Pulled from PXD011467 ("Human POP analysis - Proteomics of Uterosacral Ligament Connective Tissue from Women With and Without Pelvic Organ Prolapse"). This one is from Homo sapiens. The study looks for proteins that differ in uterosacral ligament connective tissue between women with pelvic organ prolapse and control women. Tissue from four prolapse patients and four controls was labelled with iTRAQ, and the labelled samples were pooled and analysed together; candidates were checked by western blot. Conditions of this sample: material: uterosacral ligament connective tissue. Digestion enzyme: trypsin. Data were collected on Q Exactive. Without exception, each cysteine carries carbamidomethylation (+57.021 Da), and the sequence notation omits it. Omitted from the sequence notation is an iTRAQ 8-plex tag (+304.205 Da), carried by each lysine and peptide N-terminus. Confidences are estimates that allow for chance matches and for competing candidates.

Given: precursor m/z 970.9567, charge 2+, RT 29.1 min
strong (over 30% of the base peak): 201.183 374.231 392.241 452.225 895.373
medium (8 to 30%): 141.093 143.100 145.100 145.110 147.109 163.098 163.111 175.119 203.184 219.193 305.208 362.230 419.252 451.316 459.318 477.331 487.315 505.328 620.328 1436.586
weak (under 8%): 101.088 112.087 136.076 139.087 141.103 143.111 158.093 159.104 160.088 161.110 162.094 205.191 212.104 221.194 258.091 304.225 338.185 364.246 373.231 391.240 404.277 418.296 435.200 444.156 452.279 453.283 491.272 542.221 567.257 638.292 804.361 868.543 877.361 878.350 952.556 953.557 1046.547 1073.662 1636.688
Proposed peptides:
1. SIPNTNDPCADNYR (99%)
Molecular formula: C73[13C]7H125N24[15N]O29S; Precursor mass error: -0.6 ppm; Bond coverage: 8 of 13; Protein: Mast cell carboxypeptidase A (CPA3, P15088); Residues: 260-273; Organism: Homo sapiens
Labelled peaks:
895.37	y7+
392.24	b1+
452.23	y3+
505.33	b2+
175.12	y1+
477.33	a2+
487.32	b2-H2O+
1436.59	y12+
542.22	internal PNTND
258.09	internal PC
364.25	a1+
1046.55	b7+
444.16	internal DPCA
878.35	y7-NH3+
435.20	y3-NH3+
158.09	y1-NH3+
212.10	internal PN
136.08	Y immonium
877.36	y7-H2O+
338.19	y2+
567.26	y4+
638.29	y5+
112.09	R-NH3 immonium